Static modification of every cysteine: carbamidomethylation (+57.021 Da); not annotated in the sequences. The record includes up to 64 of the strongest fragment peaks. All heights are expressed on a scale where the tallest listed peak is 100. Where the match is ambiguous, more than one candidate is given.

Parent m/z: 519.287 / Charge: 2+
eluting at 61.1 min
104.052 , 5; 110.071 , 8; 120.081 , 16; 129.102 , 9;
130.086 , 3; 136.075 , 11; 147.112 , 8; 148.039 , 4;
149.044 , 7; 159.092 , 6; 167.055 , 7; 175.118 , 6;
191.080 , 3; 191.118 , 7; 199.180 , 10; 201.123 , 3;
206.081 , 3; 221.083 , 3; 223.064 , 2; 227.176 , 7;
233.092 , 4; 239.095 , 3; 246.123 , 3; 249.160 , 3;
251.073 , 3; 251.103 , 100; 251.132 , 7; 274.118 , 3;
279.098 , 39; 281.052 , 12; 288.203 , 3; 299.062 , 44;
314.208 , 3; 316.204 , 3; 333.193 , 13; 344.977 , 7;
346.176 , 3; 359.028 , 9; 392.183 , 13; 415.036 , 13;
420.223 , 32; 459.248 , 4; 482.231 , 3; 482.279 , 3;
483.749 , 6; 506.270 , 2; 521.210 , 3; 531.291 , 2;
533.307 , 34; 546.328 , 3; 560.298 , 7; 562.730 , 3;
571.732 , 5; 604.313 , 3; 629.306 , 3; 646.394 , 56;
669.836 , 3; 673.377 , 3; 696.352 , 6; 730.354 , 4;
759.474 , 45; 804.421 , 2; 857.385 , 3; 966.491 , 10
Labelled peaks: 251.103 is a2; 646.394 is y5; 759.474 is y6; 279.098 is b2; 533.307 is y4; 420.223 is y3; 333.193 is y2; 392.183 is b3; 136.075 is Imm-Y; 199.180 is int II-CO; 129.102 is y1-H2O; 147.112 is y1; 227.176 is int II; 159.092 is Imm-W; 314.208 is int IIS; 274.118 is int SW; 201.123 is int IS; 246.123 is int SW-CO; 130.086 is y1-NH3
Assignment: DYIIISWK
Confidence in the match: very high, 99%
Modifications: none
Bond coverage: 6 of 7
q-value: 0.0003
Protein: Myomesin-1 (Myom1, Q62234)
Measured neutral mass: 1036.559 Da
Residues the ladder does not order: D1-Y2

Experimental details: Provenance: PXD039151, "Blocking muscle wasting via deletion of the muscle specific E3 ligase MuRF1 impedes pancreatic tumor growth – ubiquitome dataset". Sample: Mus musculus. Cleavage enzyme: trypsin. Tandem mass spectra were obtained on Orbitrap Fusion Lumos by means of HCD fragmentation.